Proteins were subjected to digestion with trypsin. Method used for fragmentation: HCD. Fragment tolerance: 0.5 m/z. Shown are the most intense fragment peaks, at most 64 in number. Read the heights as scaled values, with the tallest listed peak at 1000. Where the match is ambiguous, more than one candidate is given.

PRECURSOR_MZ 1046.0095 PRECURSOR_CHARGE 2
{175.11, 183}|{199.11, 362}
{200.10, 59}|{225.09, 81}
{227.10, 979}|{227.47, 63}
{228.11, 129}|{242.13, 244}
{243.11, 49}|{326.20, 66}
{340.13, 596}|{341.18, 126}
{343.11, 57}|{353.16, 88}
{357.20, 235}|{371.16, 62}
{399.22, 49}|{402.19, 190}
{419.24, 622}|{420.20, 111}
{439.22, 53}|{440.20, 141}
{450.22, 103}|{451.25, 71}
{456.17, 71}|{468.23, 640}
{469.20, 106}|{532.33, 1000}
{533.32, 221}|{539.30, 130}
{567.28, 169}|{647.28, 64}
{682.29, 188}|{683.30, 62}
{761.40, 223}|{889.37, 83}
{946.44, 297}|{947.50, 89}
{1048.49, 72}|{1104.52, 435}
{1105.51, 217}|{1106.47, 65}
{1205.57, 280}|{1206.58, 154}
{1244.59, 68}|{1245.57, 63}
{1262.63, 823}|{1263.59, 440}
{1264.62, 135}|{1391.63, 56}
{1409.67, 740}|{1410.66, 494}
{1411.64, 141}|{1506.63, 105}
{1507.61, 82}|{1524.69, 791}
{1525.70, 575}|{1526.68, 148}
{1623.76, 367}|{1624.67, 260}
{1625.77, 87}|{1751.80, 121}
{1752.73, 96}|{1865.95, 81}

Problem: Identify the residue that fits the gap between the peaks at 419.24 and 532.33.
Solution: Observed difference: 113.09. Matching residue: leucine or isoleucine (L/I). Residue mass: 113.08.

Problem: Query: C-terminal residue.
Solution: Residue: arginine (R).

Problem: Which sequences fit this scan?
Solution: PELQVDFGTGTGQGGDIPFR
Reliability: confident, 99%

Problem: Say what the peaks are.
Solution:
175.11 → y1
199.11 → a2
227.10 → b2
340.13 → b3
402.19 → y3-NH3
419.24 → y3
420.20 → y3 iso1
440.20 → a4
450.22 → b4-H2O
468.23 → b4
469.20 → b4 iso1
532.33 → y4
533.32 → y4 iso1
539.30 → a5
567.28 → b5
647.28 → y5
682.29 → b6
683.30 → b6 iso1
761.40 → y7
889.37 → y8
946.44 → y9
947.50 → y9 iso1
1104.52 → y11
1105.51 → y11 iso1
1205.57 → y12
1206.58 → y12 iso1
1244.59 → y13-H2O
1262.63 → y13
1263.59 → y13 iso1
1391.63 → y14-H2O
1409.67 → y14
1410.66 → y14 iso1
1506.63 → y15-H2O
1507.61 → y15-H2O iso1
1524.69 → y15
1525.70 → y15 iso1
1623.76 → y16
1624.67 → y16 iso1
1751.80 → y17
1752.73 → y17 iso1

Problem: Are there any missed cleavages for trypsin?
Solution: None were missed.